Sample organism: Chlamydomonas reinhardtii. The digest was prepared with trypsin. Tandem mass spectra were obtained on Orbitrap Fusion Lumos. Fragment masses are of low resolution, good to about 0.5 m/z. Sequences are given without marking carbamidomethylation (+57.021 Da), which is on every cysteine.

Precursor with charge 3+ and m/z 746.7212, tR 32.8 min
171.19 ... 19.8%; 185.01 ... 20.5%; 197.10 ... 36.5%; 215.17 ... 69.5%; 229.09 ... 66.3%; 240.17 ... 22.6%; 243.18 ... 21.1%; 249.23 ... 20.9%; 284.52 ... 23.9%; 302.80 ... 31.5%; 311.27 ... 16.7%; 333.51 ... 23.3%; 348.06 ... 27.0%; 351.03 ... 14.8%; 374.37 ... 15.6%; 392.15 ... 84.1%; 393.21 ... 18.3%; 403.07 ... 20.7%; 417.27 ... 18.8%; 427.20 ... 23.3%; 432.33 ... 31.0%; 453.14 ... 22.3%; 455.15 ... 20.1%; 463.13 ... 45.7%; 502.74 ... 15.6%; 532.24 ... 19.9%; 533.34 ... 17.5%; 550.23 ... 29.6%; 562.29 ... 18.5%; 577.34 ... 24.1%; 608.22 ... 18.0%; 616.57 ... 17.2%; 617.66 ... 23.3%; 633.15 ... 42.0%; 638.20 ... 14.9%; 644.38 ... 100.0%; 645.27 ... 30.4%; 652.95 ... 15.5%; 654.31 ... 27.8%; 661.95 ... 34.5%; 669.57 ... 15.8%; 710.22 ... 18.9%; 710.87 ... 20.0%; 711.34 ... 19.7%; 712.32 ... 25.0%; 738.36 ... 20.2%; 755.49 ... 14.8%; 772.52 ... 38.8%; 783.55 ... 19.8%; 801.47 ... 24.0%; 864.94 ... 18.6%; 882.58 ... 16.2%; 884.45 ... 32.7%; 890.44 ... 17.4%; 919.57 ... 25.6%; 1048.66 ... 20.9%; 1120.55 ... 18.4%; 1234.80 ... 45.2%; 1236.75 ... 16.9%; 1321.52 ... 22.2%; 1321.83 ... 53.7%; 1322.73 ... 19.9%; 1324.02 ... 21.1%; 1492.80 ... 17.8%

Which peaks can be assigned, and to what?
- y6, 644.38
- a2, 215.17
- y12, 1321.83
- y11, 1234.80
- y7, 772.52
- y16^2+, 884.45
- y4, 432.33
- y6 M+1, 645.27
- y8, 919.57
- b2, 243.18
- y9, 1048.66
- y13^2+, 710.87
- y12 M+1, 1322.73
- b6^2+ or y10^3+, 374.37
- y7-17, 755.49

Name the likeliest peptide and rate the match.
ELLDYLAVSDAEFKPDLTAK (confident)

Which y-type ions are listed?
y4, y6, y7, y8, y9, y11, y12, y13 and y16.

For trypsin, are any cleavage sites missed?
There are none.